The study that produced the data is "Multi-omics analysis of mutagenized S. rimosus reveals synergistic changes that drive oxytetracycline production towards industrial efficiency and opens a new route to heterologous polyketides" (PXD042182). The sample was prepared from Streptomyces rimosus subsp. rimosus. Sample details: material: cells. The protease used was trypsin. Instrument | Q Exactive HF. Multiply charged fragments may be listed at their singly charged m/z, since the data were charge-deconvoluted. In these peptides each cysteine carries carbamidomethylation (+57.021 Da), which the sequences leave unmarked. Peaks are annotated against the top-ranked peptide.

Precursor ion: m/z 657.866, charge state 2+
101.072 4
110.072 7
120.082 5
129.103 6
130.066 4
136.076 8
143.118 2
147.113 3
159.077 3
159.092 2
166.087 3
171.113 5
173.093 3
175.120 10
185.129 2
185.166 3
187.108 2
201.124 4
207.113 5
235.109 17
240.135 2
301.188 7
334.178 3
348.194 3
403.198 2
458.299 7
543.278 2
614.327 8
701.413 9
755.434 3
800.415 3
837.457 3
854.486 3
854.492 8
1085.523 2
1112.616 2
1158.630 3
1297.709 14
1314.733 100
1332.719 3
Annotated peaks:
175.120: y1
701.413: y5
1158.630: y10
614.327: b6
800.415: b7
1314.733: precursor
101.072: imm. Q
159.092: imm. W
Ranked matches: {"RTAGIDWIQVR": 0.90}
Modified residues: none | Formula: C58H95N19O16 | Explained intensity: 48% | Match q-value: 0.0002 | Protein match: Pyruvate dehydrogenase (Ubiquinone) (poxB, A0ABY3YVT6) | Position in protein: 39-49 | Species: Streptomyces rimosus | Order not shown by the fragments: T2-D6, I8-V10